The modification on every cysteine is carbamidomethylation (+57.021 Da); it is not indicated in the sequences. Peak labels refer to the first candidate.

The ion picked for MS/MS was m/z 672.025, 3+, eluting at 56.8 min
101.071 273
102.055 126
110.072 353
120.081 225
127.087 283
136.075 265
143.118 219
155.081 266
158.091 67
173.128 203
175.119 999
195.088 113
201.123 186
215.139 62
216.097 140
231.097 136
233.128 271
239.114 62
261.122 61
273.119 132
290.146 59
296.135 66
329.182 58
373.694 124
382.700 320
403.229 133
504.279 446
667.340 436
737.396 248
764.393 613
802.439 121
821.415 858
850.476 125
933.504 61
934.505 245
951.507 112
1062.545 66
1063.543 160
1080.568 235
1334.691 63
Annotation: 175.119 = y1, 290.146 = y2, 403.229 = y3, 504.279 = y4, 667.340 = y5, 764.393 = y6, 382.700 = y6++, 821.415 = y7, 934.505 = y8, 1063.543 = y9, 1334.691 = y12, 201.123 = b2, 329.182 = b3, 737.396 = b7, 850.476 = b8, 1080.568 = b10, 158.091 = y1-NH3, 273.119 = y2-NH3, 373.694 = y6-H2O++, 933.504 = b9-H2O, 173.128 = a2, 127.087 = int(GP-CO), 155.081 = int(GP), 195.088 = int(HG), 215.139 = int(LT), 216.097 = int(SQ), 231.097 = int(TE), 233.128 = int(PY-CO), 239.114 = int(TH), 261.122 = int(PY), 296.135 = int(THG), 101.071 = immonium Q, 102.055 = immonium E, 110.072 = immonium H, 136.075 = immonium Y
Top candidate: LSQLTHGITELGPYTLDR
Assignment confidence: very strong
Molecular formula: C89H144N24O29; Calculated monoisotopic mass: 2013.0531 Da; Explained intensity: 92%; Species: Homo sapiens; Measured neutral mass: 2013.053 Da

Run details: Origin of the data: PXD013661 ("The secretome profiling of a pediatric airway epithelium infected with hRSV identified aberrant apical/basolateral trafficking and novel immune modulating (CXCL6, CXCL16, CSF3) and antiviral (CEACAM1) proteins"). The sample comes from Homo sapiens. Secretome of well-differentiated pediatric bronchial epithelial cultures was profiled after hRSV infection or mock infection. Apical and basolateral secretions were collected at 96 hours post-infection from cultures of three donors and compared by label-free proteomics. Sample details: material: well-differentiated pediatric bronchial epithelial cell culture secretome; time: 96 hours post-infection. Digestion enzyme: trypsin. Which instrument and fragmentation? Q Exactive and HCD.